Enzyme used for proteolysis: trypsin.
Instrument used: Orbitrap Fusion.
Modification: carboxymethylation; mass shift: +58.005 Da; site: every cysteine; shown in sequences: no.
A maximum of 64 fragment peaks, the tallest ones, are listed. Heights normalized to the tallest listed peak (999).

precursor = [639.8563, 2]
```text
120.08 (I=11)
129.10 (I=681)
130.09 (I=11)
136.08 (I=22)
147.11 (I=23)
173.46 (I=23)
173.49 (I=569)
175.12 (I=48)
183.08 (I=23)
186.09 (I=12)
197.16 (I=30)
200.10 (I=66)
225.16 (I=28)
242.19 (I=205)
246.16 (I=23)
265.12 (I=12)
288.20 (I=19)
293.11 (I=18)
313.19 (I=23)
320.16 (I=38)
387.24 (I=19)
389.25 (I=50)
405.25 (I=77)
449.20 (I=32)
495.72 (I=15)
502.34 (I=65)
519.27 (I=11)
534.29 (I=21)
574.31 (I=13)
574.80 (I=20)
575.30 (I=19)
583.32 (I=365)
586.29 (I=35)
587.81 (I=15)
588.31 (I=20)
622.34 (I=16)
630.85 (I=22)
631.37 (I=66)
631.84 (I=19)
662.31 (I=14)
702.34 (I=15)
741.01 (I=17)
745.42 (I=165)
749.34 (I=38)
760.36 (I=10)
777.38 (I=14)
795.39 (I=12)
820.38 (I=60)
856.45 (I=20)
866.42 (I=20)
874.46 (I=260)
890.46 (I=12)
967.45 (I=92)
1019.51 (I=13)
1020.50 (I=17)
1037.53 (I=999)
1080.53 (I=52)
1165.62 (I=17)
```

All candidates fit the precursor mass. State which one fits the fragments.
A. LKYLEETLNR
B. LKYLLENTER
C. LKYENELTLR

Choose C, LKYENELTLR. Matched b and y ion counts: 8 for A, 8 for B and 15 for C.

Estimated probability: 0.99
Fragment ions:
| m/z | ion |
|---|---|
| 1037.53 | y8 |
| 583.32 | y9(2+) |
| 874.46 | y7 |
| 242.19 | b2 |
| 745.42 | y6 |
| 405.25 | b3 |
| 502.34 | y4 |
| 389.25 | y3 |
| 175.12 | y1 |
| 225.16 | b2-NH3 |
| 136.08 | Imm-Y |
| 630.85 | p-H2O(2+) |
| 534.29 | b4 |
| 574.80 | y9-NH3(2+) |
| 856.45 | y7-H2O |
| 387.24 | b3-H2O |
| 288.20 | y2 |
| 293.11 | internal YE |
| 1020.50 | y8-NH3 |
| 1165.62 | y9 |
| 777.38 | b6 |
| 574.31 | y9-H2O(2+) |
| 1019.51 | y8-H2O |
| 890.46 | b7 |
| 265.12 | internal YE-CO |
| 519.27 | y8(2+) |
| 760.36 | b6-NH3 |